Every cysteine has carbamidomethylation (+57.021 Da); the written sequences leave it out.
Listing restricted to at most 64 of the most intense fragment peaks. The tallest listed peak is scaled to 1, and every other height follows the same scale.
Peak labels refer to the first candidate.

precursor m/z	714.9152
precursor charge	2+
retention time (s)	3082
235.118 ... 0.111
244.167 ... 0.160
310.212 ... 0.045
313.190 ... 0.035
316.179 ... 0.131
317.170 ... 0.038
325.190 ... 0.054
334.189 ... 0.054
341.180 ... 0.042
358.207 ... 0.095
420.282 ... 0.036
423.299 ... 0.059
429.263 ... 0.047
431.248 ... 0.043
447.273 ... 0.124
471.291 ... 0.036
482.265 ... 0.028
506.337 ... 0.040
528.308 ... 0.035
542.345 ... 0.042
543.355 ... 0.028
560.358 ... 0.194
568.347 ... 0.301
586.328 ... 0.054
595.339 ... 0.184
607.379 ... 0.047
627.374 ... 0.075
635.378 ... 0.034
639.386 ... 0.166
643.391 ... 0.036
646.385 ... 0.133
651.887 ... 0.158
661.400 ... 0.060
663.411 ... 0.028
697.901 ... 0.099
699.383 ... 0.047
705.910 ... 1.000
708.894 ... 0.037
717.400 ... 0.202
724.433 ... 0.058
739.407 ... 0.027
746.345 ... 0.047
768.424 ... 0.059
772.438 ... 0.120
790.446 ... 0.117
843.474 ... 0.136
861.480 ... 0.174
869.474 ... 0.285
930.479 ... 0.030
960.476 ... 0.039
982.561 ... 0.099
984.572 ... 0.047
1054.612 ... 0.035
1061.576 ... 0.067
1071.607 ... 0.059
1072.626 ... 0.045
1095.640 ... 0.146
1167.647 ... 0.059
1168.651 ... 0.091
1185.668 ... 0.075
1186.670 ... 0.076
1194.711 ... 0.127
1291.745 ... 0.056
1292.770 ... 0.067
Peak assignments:
ion	m/z
y2 +PK	244.167
y3 +N	358.207
y4 +L	471.291
y5 +P	568.347
y6 +A	639.386
y7 +E	768.424
y8 +T	869.474
y9 +I	982.561
y10 +L	1095.640
y11 +V	1194.711
y12 +P	1291.745
y12(2+)	646.385
b2 +HP	235.118
b3 +V	334.189
b4 +L	447.273
b5 +I	560.358
b6 +T	661.400
b7 +E	790.446
b8 +A	861.480
b8(2+)	431.248
b10 +PL	1071.607
b11 +N	1185.668
y3-17	341.180
b3-18	316.179
b4-18	429.263
b5-18	542.345
b6-18	643.391
b7-18	772.438
b8-18	843.474
b11-18	1167.647
b11-17	1168.651
precursor-18(2+)	705.910
internal-PVL	310.212
internal-PLN	325.190
internal-PVLI	423.299
b11 13C	1186.670
Likeliest peptide: HPVLITEAPLNPK
Probability: 0.50
Close rivals: HPVLLTEAPLNPK 0.50
These differ only by I and L, which have the same mass.
Precursor neutral mass: 1427.816 Da

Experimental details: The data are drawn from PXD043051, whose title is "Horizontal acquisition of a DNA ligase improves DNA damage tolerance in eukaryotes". The sample is from Adineta vaga. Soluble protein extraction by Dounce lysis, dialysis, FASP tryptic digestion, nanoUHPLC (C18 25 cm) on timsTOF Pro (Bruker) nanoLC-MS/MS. The sample: material: whole animal soluble protein extract. The digesting enzyme was trypsin. MS instrument: timsTOF Pro.